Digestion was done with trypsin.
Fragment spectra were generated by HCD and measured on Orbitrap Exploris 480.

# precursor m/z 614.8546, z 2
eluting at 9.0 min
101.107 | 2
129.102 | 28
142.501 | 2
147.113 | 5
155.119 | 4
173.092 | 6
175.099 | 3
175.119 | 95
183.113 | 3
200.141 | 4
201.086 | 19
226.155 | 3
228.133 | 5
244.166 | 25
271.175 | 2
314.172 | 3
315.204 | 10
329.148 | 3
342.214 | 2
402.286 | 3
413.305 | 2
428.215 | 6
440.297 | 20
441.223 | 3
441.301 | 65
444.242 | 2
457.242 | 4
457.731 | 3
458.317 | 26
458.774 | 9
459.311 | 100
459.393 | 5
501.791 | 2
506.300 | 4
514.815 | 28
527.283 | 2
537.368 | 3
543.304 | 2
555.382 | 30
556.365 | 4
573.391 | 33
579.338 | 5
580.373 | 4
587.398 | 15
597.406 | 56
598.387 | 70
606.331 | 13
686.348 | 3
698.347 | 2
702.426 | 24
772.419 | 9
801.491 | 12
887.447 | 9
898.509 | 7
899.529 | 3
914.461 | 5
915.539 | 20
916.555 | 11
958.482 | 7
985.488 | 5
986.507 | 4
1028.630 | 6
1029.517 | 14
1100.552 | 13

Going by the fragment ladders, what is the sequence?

The precursor appears at m/z 614.8546 with charge 2+; its neutral mass is 1227.695 Da.

y series, C-terminal end first, starting from the mass of water plus a proton (19.018):
y1 175.119: +156.101 = R
y3 402.286: +227.167 = a gap that may be K + V (this step gives no order)
y4 459.311: +57.025 = G
y5 587.398: +128.087 = K
y6 702.426: +115.028 = D
y7 801.491: +99.065 = V
y8 915.539: +114.048 = N
y9 1028.630: +113.091 = L/I
From: last y ion; to: whole peptide (MH+); difference: 200.07 = a gap that may be A + E, or C + P (this step gives no order)

Start at 1.007 (a proton) and follow the b series from the N-terminus:
b2 201.086: +200.079 = a gap that may be A + E, or C + P (this step gives no order)
b3 314.172: +113.086 = L/I
b4 428.215: +114.043 = N
b5 527.283: +99.068 = V

The steps fix [gap 200.079]LNVDKG[gap 227.167]R, where a mass stands for residues that they leave open. I and L are not distinguished.

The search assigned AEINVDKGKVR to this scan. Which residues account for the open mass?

AE weighs 200.080, for the gap of 200.079.
KV weighs 227.163, for the gap of 227.167.
Calculated mass 1227.694 Da; observed 1227.695 Da.

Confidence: confident
Peaks accounted for: 175.119: y1, 402.286: y3, 459.311: y4, 587.398: y5, 702.426: y6, 801.491: y7, 915.539: y8, 1028.630: y9, 514.815: y9 2+, 579.338: y10 2+, 201.086: b2, 314.172: b3, 428.215: b4, 527.283: b5, 898.509: y8-NH3, 506.300: y9-NH3 2+, 173.092: a2, 228.133: int(IN), 329.148: int(NVD), 101.107: imm. K
Likely also present: KAAADAASVEAPK [z=2] - 147.113: y1, 200.141: b2, 244.166: y2, 271.175: b3, 315.204: y3, 342.214: b4, 457.242: b5, 686.348: b8, 772.419: y8, 887.447: y9, 914.461: b10, 958.482: y10, 1029.517: y11